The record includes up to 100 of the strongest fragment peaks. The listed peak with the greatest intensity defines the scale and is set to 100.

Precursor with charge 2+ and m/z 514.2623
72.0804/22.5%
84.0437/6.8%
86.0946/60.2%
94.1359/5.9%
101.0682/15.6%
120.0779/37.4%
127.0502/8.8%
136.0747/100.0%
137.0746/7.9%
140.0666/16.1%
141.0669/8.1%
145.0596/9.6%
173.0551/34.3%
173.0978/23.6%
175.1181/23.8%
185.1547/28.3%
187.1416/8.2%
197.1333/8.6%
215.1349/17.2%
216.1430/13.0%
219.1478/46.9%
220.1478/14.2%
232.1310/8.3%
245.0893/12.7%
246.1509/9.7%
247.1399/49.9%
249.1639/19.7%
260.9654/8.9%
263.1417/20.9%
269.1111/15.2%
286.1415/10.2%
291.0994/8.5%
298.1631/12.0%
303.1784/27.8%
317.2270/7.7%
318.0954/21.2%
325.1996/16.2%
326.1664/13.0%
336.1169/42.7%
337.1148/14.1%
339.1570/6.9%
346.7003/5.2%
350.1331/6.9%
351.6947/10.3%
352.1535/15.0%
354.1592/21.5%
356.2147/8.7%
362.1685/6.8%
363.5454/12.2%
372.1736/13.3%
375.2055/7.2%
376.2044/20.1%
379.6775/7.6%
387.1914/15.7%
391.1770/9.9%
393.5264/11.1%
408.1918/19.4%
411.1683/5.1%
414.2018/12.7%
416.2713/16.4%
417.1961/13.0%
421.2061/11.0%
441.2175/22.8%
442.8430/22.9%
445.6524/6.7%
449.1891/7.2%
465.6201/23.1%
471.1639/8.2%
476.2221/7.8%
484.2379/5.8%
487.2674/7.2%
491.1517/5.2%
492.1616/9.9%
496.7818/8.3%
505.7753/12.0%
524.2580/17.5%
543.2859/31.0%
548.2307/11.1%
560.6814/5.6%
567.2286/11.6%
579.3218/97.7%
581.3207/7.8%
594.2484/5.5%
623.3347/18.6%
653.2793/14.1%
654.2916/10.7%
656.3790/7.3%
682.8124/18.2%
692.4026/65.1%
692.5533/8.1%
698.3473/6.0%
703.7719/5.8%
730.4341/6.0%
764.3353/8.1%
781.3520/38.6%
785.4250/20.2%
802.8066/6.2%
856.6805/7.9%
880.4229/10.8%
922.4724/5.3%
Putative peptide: DGYLYLQR - strong
Mods: none
Molecular formula: C47H70N12O14
Calculated monoisotopic mass: 1026.5134 Da
Mass error: -3.3 ppm
Share of listed intensity explained: 28%
Protein's organism: Haloferax mediterranei
Neutral mass: 1026.510 Da
Residues whose order the peaks leave open: D1-G2, Y5-L6
Ion assignments: {"immonium Y": 136.07, "y4": 579.32, "y5": 692.40, "immonium L/I": 86.09, "b3": 336.12, "b2": 173.06, "y2": 303.18, "y1": 175.12, "a2": 145.06, "immonium Q-NH3": 84.04, "b5-H2O": 594.25}

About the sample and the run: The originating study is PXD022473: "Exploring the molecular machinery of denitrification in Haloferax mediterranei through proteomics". Source species: Haloferax mediterranei ATCC 33500. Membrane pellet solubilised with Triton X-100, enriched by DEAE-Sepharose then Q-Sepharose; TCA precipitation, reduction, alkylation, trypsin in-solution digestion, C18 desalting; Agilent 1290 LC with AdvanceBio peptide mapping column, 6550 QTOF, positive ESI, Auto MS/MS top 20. Experimental condition: strain: R-4 (ATCC 33500); material: membrane fraction (detergent micelles); genotype: wild type; treatment: anaerobic with 50 mM nitrate (denitrifying); time: 6 days anaerobic incubation; medium: 20% salt water with 0.5% yeast extract; extract: Triton X-100 solubilised membrane proteins; method: reversed-phase peptide LC, positive ESI QTOF, Auto MS/MS. The digesting enzyme was trypsin. Peptides were fragmented with CID.